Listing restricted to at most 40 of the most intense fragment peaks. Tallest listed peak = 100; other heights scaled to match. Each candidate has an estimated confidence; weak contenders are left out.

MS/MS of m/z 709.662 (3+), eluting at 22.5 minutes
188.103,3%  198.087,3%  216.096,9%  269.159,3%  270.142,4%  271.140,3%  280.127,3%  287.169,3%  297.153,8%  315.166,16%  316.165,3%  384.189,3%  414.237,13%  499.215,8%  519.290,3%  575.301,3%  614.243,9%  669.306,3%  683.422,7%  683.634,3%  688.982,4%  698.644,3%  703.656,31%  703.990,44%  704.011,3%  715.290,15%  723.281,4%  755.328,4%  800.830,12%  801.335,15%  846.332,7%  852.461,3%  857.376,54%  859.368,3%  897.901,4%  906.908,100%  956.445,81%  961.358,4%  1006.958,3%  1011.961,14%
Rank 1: NTVVIRPQEEDMTDDLDH 0.99
Mods: none; Formula: C87H139N25O35S; Calculated mass: 2125.9586 Da; Intensity explained: 88%; From protein: Glycine N-acyltransferase-like protein Keg1 (Keg1, Q9DCY0); Species: Mus musculus; Measured neutral mass: 2125.964 Da; Order not fixed by the main ion series: P7-E9, L16-H18
Peak labels:
mz,ion
384.189,y3
499.215,y4
614.243,y5
715.290,y6
846.332,y7
961.358,y8
800.830,y13++
857.376,y14++
906.908,y15++
956.445,y16++
1006.958,y17++
216.096,b2
315.166,b3
414.237,b4
683.422,b6
519.290,b9++
897.901,y15-H2O++
198.087,b2-H2O
297.153,b3-H2O
575.301,b10-NH3++
188.103,a2
287.169,a3
703.656,precursor-H2O+++
703.990,precursor-NH3+++
801.335,y13++ M+1

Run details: The sample analysed here came from Mus musculus. Sample conditions: material: kidney; extract: endogenous peptide extract. The experiment did not involve protease digestion of the sample. Instrument | timsTOF HT.